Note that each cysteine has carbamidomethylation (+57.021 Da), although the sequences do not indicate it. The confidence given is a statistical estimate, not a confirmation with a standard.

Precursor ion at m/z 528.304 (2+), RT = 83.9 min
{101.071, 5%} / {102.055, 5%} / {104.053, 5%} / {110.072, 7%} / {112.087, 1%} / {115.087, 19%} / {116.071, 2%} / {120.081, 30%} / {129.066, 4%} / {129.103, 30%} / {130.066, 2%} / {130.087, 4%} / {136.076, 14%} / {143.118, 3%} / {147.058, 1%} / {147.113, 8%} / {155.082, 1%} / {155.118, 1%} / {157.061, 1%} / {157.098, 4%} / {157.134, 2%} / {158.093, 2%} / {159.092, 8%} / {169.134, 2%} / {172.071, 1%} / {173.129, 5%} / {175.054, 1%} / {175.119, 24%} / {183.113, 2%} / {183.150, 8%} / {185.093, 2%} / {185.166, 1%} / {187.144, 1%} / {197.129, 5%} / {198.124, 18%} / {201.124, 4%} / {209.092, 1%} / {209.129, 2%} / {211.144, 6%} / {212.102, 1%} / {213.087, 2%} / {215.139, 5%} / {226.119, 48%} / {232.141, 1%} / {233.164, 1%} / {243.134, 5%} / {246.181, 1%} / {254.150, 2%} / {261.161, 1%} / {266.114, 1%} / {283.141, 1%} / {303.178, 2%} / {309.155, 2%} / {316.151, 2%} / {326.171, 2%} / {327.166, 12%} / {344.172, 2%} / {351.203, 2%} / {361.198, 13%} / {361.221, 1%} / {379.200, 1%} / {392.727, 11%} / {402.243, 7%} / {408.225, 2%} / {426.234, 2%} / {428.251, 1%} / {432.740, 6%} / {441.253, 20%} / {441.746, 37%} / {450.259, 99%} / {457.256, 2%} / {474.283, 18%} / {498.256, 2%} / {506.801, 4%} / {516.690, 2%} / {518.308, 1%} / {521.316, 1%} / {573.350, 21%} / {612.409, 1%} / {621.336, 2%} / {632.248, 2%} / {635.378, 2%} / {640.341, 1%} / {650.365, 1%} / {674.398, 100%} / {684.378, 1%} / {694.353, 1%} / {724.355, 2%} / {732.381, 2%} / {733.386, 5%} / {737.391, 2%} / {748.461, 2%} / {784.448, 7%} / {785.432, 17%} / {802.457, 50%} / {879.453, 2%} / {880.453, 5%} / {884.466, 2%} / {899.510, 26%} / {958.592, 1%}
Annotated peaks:
| m/z | ion |
|---|---|
| 674.398 | y(5) |
| 450.259 | y(7)^2 |
| 802.457 | y(6) |
| 226.119 | internal PQ |
| 441.746 | y(7)-17^2 |
| 129.103 | a(1) |
| 899.510 | y(7) |
| 175.119 | y(1) |
| 573.350 | y(4) |
| 441.253 | y(7)-18^2 |
| 474.283 | y(3) |
| 198.124 | internal PQ-28 |
| 785.432 | y(6)-17 |
| 361.198 | y(2) |
| 327.166 | internal PQT |
| 392.727 | y(6)-18^2 |
| 159.092 | imm W |
| 784.448 | y(6)-18 |
| 101.071 | imm Q |
| 173.129 | internal TV-28 |
| 157.098 | b(1) |
| 201.124 | internal TV |
| 344.172 | y(2)-17 |
| 309.155 | internal PQT-18 |
| 457.256 | y(3)-17 |
| 426.234 | internal PQTV |
| 158.093 | y(1)-17 |
| 183.113 | internal TV-18 |
| 254.150 | b(2) |
| 112.087 | imm R-17 |
Plausible peptides: {"[+43.0058]-IPQTVLWR": 0.99}
Mods: carbamylation on the N-terminus; Formula: C49H78N14O12; Theoretical neutral mass: 1054.5924 Da; Matched intensity: 72%

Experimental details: organism=Homo sapiens. Recorded for this sample: material: kidney tissue; method: LC-MS/MS, Q Exactive HF. The digesting enzyme was trypsin. MS/MS fragmentation: HCD.